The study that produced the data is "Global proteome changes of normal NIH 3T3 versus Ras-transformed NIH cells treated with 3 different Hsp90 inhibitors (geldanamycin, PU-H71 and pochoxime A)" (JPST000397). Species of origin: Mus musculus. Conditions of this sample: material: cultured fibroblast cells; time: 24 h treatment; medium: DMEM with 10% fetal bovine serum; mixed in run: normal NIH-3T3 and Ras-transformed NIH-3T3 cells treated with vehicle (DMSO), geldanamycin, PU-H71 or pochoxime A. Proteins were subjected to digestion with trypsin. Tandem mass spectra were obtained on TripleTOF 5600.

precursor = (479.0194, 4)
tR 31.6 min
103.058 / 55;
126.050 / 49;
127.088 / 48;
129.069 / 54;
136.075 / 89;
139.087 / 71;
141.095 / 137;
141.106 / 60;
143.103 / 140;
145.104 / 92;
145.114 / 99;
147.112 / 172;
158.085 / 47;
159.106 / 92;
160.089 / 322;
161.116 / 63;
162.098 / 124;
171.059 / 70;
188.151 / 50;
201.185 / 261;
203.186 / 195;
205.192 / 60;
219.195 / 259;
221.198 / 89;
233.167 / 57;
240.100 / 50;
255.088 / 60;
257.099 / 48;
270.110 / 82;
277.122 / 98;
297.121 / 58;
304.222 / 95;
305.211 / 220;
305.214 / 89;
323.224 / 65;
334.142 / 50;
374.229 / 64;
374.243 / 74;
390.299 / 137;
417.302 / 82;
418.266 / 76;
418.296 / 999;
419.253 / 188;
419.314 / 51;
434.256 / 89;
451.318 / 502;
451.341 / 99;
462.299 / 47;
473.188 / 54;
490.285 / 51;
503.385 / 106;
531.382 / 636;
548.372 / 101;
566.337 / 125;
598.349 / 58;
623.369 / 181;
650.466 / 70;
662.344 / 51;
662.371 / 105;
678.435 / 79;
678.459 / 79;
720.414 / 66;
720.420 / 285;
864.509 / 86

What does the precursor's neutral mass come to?
1912.048 Da, which is the difference m/z − 1.00728 multiplied by 4.

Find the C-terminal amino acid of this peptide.
Lysine (K)

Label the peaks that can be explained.
y1: 451.318
y2: 566.337
y3: 623.369
y4: 720.420
b1: 418.296
b2: 531.382
b3: 678.459
b5: 864.509
a1: 390.299
a2: 503.385
a3: 650.466
int PGD: 270.110
int FEG: 334.142
whole tag: 305.214

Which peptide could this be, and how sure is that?
[iTRAQ8plex]-LLFEGAGSNPGDK[iTRAQ8plex]
Posterior probability: 0.99

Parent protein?
V-type proton ATPase subunit d 1 (Atp6v0d1, P51863), residues 276 to 288.

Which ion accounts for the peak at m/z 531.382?
Ion: b2. m/z: 531.382. Corresponds to the first 2 residues (LL), charge 1+.

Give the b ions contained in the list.
b1, b2, b3 and b5.